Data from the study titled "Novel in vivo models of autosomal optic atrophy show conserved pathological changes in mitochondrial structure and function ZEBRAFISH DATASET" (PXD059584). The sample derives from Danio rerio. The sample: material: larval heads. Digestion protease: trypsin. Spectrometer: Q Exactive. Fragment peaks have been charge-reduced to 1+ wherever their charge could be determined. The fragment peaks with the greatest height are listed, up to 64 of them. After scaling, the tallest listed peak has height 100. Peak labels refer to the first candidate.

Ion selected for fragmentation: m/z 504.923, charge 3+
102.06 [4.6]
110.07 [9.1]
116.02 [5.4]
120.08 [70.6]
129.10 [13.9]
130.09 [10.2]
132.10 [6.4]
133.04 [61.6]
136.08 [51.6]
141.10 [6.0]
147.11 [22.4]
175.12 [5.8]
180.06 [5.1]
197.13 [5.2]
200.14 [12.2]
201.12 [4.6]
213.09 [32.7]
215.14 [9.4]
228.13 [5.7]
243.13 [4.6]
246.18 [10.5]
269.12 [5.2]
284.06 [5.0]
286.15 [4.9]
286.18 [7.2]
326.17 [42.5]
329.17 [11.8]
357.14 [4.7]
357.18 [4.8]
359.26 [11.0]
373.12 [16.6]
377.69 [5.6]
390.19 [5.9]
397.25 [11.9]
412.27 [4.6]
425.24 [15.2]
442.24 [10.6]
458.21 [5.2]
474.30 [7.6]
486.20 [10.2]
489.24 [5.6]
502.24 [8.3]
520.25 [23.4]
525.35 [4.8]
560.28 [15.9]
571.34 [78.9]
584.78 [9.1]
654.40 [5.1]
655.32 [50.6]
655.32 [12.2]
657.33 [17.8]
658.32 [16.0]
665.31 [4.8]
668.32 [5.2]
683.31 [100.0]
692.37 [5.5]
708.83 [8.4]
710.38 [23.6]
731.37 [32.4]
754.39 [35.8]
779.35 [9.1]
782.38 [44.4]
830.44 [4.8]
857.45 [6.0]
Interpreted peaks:
147.11 y1 +K
246.18 y2 +V
359.26 y3 +L
474.30 y4 +D
571.34 y5 +P
286.18 y5^2+
731.37 y6 +C[+57.0215]
830.44 y7 +V
286.15 b2 +ER
520.25 b4 +FS
683.31 b5 +Y
782.38 b6 +V
129.10 y1-18
130.09 y1-17
357.18 y6-18^2+
269.12 b2-17
502.24 b4-18
665.31 b5-18
102.06 a1
655.32 a5
754.39 a6
213.09 internal PD
326.17 internal PDL
373.12 internal C[+57.0215]PD
425.24 internal PDLV
486.20 internal C[+57.0215]PDL
120.08 Imm-F
133.04 Imm-C(cam)
136.08 Imm-Y
Proposed peptides: {"ERFSYVC[+57.0215]PDLVK": "99%"}
PTMs: carbamidomethylation on C7 | Intensity explained: 73% | Backbone bonds with an ion: 9 of 11 | Protein: Actin-related protein 3 (actr3, Q6PUQ3) | Residues: 229-240 | Species: Danio rerio | Residues whose order the peaks leave open: E1-R2, F3-S4